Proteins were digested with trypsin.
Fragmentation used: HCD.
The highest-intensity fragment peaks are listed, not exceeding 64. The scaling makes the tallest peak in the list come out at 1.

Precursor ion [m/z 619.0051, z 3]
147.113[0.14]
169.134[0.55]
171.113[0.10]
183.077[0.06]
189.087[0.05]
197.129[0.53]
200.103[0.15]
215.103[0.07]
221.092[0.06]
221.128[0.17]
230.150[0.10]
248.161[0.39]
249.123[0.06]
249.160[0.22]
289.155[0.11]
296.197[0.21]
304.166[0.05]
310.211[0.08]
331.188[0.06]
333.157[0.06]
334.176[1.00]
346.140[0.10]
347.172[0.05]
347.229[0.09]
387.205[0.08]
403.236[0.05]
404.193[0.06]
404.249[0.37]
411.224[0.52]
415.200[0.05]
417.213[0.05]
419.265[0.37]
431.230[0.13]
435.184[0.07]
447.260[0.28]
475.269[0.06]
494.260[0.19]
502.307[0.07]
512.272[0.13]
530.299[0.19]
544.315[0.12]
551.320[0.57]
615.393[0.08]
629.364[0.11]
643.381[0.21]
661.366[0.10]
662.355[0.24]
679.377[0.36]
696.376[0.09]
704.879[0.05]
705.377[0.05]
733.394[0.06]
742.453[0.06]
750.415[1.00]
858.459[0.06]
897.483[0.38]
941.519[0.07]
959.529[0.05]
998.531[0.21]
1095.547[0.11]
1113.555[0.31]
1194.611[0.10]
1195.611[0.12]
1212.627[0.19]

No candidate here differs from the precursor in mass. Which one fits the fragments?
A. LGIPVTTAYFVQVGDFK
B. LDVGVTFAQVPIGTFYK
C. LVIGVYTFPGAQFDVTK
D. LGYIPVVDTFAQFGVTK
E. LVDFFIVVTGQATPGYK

D = LGYIPVVDTFAQFGVTK. Count of matched b and y ions: 2 for A, 1 for B, 3 for C, 18 for D and 1 for E.

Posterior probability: 0.99
Peak identities: y7 750.415, b3 334.176, y5 551.320, int PV-CO 169.134, int PV 197.129, int PVVD 411.224, y2 248.161, y8 897.483, y4 404.249, a4 419.265, y6 679.377, y10 1113.555, b4 447.260, y6-NH3 662.355, int PVV 296.197, y9 998.531, b6 643.381, y11 1212.627, int TF-CO 221.128, int AQ 200.103, y1 147.113, int PVVDT 512.272, int GYIP 431.230, y11-H2O 13C 1195.611, b5 544.315, y10-H2O 1095.547, y6-H2O 661.366, y11-H2O 1194.611, b2 171.113, y2-H2O 230.150, y3 347.229, int IPV 310.211, int VD 215.103, int DTFA 435.184, y7-NH3 733.394, int TF 249.123, b7 742.453, int QFG 333.157, y6-H2O++ 331.188, int AQFG 404.193, int GY 221.092, y13++ 13C 705.377, y13++ 704.879, int FGV 304.166, int FAQ 347.172